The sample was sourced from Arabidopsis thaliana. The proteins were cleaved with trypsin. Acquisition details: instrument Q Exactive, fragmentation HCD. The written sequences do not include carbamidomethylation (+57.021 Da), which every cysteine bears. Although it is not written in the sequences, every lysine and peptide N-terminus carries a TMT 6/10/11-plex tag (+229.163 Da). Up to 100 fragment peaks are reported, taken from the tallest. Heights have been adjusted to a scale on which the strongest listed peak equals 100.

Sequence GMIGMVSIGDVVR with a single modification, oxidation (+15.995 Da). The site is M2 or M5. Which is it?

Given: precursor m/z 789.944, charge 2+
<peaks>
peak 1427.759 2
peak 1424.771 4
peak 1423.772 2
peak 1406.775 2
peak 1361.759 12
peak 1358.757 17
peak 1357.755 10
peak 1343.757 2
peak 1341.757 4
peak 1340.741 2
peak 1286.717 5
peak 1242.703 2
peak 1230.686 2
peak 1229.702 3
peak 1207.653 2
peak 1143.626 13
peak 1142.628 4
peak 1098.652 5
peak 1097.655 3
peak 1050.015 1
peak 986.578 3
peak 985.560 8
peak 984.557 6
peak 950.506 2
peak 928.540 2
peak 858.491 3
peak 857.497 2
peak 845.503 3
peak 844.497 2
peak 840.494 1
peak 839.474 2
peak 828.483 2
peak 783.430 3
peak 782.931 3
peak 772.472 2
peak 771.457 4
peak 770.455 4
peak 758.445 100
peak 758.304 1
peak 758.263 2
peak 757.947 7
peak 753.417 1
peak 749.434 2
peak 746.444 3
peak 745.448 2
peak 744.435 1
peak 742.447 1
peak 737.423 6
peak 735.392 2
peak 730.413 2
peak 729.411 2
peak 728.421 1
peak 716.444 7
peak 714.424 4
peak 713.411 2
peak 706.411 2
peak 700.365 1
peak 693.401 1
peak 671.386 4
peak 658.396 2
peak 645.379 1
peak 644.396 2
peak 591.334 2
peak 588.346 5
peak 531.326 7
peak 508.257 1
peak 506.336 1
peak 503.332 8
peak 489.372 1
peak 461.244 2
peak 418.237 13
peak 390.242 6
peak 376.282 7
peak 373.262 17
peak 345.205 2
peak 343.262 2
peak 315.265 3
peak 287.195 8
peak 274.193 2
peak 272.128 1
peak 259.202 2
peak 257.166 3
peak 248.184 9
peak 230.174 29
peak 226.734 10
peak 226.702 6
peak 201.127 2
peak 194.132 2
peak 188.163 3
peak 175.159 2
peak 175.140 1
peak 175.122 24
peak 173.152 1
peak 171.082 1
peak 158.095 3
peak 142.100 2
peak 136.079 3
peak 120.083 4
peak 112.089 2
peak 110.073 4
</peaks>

Position of the modification: M5. Written out: GMIGM[Oxidation]VSIGDVVR. The evidence from b2 at 418.237, b3 at 531.326 and b4 at 588.346 fits M5 and not M2.

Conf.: 99%
Annotated peaks:
175.122	y1
274.193	y2
373.262	y3
658.396	y6
844.497	y8
287.195	b1
418.237	b2
531.326	b3
588.346	b4
735.392	b5
158.095	y1-NH3
257.166	y2-NH3
984.557	y10-CH4SO
1097.655	y11-CH4SO
1143.626	y11-H2O
671.386	b5-CH4SO
770.455	b6-CH4SO
857.497	b7-CH4SO
1142.628	b10-CH4SO
259.202	a1
390.242	a2
503.332	a3
757.947	p-CH4SO 2+
272.128	GDV internal
112.089	Imm-R-NH3
230.174	cleaved tag